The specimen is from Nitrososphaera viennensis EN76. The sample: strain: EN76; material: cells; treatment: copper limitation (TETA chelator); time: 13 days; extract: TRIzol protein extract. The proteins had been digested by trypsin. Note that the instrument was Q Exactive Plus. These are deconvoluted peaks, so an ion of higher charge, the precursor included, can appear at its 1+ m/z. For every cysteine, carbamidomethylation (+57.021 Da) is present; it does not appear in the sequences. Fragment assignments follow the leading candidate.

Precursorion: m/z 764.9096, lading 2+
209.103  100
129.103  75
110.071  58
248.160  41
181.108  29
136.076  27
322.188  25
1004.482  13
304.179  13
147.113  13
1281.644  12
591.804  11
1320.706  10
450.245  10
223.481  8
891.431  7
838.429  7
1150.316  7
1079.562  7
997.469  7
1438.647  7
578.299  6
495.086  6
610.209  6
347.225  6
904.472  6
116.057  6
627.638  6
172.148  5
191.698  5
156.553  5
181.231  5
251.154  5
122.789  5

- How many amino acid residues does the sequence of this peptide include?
  14 residues long.

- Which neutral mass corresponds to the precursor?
  From (m/z − 1.00728) × 2 we get 1527.805 Da.

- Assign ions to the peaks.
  [(147.113, "y1"), (248.160, "y2"), (347.225, "y3"), (838.429, "y8"), (1079.562, "y10"), (1320.706, "y12"), (209.103, "b2"), (322.188, "b3"), (450.245, "b4"), (578.299, "b5"), (591.804, "b11(2+)"), (1281.644, "b12"), (129.103, "y1-H2O"), (304.179, "b3-H2O"), (181.108, "a2"), (110.071, "imm. H"), (136.076, "imm. Y")]

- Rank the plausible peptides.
  HAIQQLEAAGYVTK
Match probability: 0.99
Competing matches: -

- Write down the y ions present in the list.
  y1, y2, y3, y8, y10 and y12.

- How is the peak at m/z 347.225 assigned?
  The m/z 347.225 peak is y3, meaning the last 3 residues (VTK), charge 1+.